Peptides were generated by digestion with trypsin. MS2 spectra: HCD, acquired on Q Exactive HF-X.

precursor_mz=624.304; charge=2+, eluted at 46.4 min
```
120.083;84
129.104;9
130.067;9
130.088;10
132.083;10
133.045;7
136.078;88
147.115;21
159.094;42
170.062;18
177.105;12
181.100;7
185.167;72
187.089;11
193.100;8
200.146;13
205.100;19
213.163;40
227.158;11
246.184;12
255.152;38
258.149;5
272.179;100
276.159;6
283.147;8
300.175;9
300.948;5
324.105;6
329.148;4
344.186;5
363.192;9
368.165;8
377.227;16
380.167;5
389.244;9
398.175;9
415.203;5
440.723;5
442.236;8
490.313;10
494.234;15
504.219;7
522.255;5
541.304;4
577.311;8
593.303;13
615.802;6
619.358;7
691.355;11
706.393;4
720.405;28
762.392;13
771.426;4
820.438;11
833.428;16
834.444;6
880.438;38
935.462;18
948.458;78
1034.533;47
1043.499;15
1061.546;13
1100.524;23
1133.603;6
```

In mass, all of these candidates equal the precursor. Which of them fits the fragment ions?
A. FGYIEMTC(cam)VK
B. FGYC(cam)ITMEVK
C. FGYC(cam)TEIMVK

(C)
For the b and y ions, the match counts are 9 for A, 10 for B and 13 for C.

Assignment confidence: firm
Marked peaks:
120.083 immonium F
129.104 y_1-H2O
130.088 y_1-NH3
133.045 immonium C(cam)
136.078 immonium Y
147.115 y_1
177.105 a_2
187.089 b_2-H2O
205.100 b_2
246.184 y_2
344.186 int(TEI)
368.165 b_3
377.227 y_3
440.723 y_7²⁺
490.313 y_4
504.219 int(C(cam)TEI)
522.255 y_8²⁺
619.358 y_5
720.405 y_6
880.438 y_7
1043.499 y_8
1100.524 y_9
Another precursor seems to contribute: IVVDNIVMSEK (2+, m/z 623.85): b_2 213.163, y_2 276.159, y_3 363.192, y_4 494.234, b_5 541.304, y_5 593.303, y_6 706.393, y_7 820.438, y_8 935.462, y_9 1034.533, y_10 1133.603